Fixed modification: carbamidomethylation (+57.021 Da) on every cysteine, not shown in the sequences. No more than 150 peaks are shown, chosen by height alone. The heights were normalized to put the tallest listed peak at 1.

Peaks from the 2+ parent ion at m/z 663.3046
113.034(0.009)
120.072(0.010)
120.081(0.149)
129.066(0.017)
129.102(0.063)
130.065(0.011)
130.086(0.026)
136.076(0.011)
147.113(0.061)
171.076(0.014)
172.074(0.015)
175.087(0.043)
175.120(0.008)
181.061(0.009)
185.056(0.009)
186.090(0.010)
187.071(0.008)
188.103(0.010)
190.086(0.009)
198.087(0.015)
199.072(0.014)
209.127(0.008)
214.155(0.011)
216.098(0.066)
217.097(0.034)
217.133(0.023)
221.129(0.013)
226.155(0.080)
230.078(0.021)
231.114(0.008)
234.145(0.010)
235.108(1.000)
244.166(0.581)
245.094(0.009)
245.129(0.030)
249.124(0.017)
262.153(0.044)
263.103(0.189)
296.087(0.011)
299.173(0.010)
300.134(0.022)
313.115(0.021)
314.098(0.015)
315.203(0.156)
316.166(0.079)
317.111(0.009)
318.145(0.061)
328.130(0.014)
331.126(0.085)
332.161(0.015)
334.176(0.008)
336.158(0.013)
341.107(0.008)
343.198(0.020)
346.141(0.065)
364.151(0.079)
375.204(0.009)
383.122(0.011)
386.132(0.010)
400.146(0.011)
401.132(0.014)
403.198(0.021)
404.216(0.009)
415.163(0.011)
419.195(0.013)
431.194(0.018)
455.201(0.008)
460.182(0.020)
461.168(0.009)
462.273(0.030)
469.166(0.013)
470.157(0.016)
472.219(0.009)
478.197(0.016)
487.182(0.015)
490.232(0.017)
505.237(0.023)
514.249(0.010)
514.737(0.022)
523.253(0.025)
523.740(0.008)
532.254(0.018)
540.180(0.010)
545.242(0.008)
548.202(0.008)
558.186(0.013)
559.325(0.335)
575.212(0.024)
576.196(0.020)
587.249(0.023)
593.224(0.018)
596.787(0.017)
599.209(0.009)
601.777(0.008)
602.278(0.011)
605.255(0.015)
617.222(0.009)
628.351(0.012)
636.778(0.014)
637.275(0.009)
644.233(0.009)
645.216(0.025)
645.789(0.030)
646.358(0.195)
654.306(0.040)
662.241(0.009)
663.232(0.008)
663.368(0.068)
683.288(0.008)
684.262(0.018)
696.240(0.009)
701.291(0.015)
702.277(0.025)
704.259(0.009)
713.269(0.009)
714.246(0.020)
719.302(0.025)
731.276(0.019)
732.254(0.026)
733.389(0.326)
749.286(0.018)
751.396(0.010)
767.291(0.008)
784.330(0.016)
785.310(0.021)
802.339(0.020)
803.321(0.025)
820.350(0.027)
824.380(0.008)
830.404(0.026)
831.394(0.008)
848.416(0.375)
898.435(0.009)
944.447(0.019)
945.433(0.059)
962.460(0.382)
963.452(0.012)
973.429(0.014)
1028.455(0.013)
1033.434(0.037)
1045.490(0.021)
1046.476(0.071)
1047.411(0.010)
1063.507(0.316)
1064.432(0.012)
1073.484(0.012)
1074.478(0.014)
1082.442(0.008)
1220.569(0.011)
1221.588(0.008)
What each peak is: y1 +K = 147.11, y2 +P = 244.17, y3 +A = 315.20, y4 +F = 462.27, y5 +P = 559.33, y6 +S = 646.36, y7 +S = 733.39, y8 +D = 848.42, y9 +N = 962.46, y10 +T = 1063.51, y10^2 = 532.25, b2 +DF = 263.10, b3 +T = 364.15, b4 +N = 478.20, b5 +D = 593.22, b7 +SS = 767.29, b10 +PFA = 1082.44, y1-H2O = 129.10, y1-NH3 = 130.09, y2-H2O = 226.16, y6-H2O = 628.35, y8-H2O = 830.40, y8-NH3 = 831.39, y9-H2O = 944.45, y9-NH3 = 945.43, y10-H2O = 1045.49, y10-NH3 = 1046.48, y10-H2O^2 = 523.25, y10-NH3^2 = 523.74, y11-H2O^2 = 596.79, b2-H2O = 245.09, b3-H2O = 346.14, b4-H2O = 460.18, b4-NH3 = 461.17, b5-H2O = 575.21, b5-NH3 = 576.20, b10-H2O = 1064.43, a2 = 235.11, a3 = 336.16, p-H2O^2 = 654.31, int TN-CO = 188.10, int TN-H2O = 198.09, int TN = 216.10, int PF-CO = 217.13, int FT-CO = 221.13, int ND = 230.08, int FT-H2O = 231.11, int PF = 245.13, int FT = 249.12, int TND-H2O = 313.12, int PFA = 316.17, int NDS = 317.11, int TND = 331.13, int SPF = 332.16, int SPFA = 403.20, int SSPF = 419.20, immonium F = 120.08
Likeliest peptide: DFTNDSSPFAPK (0.99)
Formula: C59H84N14O21 | Calculated mass: 1324.5935 Da | Precursor mass error: +0.8 ppm | Matched intensity: 79% | Backbone bonds with an ion: 10 of 11 | Organism: Pisum sativum | Measured neutral mass: 1324.595 Da | Residues the ladder does not order: D1-F2

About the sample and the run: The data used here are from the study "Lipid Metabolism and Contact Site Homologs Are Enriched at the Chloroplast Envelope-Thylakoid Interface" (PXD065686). Material from Lathyrus oleraceus was analysed. Recorded for this sample: material: chloroplast membrane fraction; extract: sucrose gradient membrane fraction, in-gel tryptic digest. Enzymatic digestion was performed using trypsin. The spectra were recorded on Orbitrap Eclipse.